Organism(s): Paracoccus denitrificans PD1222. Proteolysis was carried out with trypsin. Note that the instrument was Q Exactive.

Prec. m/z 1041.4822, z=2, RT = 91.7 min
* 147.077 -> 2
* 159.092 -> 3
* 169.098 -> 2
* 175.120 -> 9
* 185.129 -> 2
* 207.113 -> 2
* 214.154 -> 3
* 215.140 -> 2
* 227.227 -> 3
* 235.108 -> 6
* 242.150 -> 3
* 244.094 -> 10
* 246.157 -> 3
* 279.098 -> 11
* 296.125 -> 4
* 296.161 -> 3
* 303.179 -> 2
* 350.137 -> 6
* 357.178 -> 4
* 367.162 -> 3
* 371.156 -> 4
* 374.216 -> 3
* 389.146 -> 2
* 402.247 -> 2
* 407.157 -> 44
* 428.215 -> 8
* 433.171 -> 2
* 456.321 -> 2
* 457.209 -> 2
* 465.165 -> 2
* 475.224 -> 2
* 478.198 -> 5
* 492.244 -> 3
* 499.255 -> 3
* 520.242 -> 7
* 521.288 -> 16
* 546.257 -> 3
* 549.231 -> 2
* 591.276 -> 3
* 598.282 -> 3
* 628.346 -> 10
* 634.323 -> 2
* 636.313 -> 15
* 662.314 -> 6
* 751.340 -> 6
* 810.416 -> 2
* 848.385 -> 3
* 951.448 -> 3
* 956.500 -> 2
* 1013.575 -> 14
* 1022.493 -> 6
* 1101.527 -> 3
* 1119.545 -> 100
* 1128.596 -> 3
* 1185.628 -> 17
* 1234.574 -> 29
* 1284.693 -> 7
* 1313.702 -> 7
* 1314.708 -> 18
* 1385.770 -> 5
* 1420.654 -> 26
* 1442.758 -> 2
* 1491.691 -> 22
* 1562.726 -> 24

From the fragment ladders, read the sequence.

The precursor m/z of 1041.4822 at charge 2+ translates to a neutral mass of 2080.950 Da.

y ions read from the C-terminal end; the starting point is water plus a proton (19.018):
y1 175.120: +156.102 = R
y2 303.179: +128.059 = Q
y3 374.216: +71.037 = A
y4 521.288: +147.072 = F
y5 636.313: +115.025 = D
y6 751.340: +115.027 = D
y8 951.448: +200.108 = maybe L/I + S, or T + V; order not shown
y9 1022.493: +71.045 = A
y10 1119.545: +97.052 = P
y11 1234.574: +115.029 = D
y12 1420.654: +186.080 = W
y13 1491.691: +71.037 = A
y14 1562.726: +71.035 = A
From the last y ion up to MH+: 519.23 = a gap that this step does not resolve

b ions, from the N-terminus, starting at a proton (1.007):
b2 279.098: +278.091 = maybe D + Y, or F + M, or M + M(+15.99); order not shown
b3 407.157: +128.059 = Q
b4 520.242: +113.085 = L/I
b5 591.276: +71.034 = A
b6 662.314: +71.038 = A

That gives [gap 278.091]QLAAWDPA[gap 200.108]DDFAQR; these steps do not settle the rest. L is written for L/I.

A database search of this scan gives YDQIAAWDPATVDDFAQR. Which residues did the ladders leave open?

YD accounts for the 278.091 gap (calc. 278.090).
TV accounts for the 200.108 gap (calc. 200.116).
Total: 2080.949 Da calculated, 2080.950 Da from the precursor.

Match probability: 0.99
Annotated peaks: 159.092 = Imm-W; 169.098 = PA internal; 175.120 = y(1); 185.129 = IA internal; 214.154 = QI-CO internal; 242.150 = QI internal; 244.094 = DQ internal; 279.098 = b(2); 303.179 = y(2); 357.178 = DQI internal; 374.216 = y(3); 389.146 = b(3)-H2O; 407.157 = b(3); 428.215 = DQIA internal; 492.244 = a(4); 520.242 = b(4); 521.288 = y(4); 591.276 = b(5); 634.323 = a(6); 636.313 = y(5); 662.314 = b(6); 751.340 = y(6); 951.448 = y(8); 1022.493 = y(9); 1101.527 = y(10)-H2O; 1119.545 = y(10); 1234.574 = y(11); 1420.654 = y(12); 1491.691 = y(13); 1562.726 = y(14)